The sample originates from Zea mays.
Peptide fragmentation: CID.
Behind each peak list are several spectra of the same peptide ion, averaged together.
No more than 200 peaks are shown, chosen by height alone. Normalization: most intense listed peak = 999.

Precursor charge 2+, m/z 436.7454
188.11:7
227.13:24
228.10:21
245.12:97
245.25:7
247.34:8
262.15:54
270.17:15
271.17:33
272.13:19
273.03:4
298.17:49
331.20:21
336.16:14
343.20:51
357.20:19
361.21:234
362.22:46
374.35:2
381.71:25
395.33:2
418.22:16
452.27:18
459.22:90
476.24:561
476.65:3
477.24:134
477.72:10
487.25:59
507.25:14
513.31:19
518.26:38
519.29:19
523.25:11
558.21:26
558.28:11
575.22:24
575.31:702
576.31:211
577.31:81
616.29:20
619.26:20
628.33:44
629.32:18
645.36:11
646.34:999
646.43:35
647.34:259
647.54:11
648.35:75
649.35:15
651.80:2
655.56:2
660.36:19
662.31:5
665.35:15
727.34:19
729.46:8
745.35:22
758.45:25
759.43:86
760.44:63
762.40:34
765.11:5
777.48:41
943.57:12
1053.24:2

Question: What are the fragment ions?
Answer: 227.13 b2 | 245.12 y2-NH3 | 262.15 y2 | 270.17 a3 | 298.17 b3 | 343.20 y3-H2O | 361.21 y3 | 362.22 y3 isotope | 459.22 y4-NH3 | 476.24 y4 | 477.24 y4 isotope | 558.28 y5-NH3 | 575.31 y5 | 576.31 y5 isotope | 577.31 y5 2nd isotope | 628.33 y6-H2O | 629.32 y6-NH3 | 646.34 y6 | 647.34 y6 isotope | 648.35 y6 2nd isotope | 649.35 y6 3rd isotope | 759.43 y7 | 760.44 y7 isotope

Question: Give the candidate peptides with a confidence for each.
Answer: [Acetyl]-ALAVDVSR
Probability: 0.99

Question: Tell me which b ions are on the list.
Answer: b2 and b3.

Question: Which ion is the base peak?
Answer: The ion at m/z 646.34 is y6, corresponding to the last 6 residues (AVDVSR), charge 1+.

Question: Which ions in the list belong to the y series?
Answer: y2, y3, y4, y5, y6 and y7.

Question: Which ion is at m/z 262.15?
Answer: The m/z 262.15 peak is y2, meaning the last 2 residues (SR), charge 1+.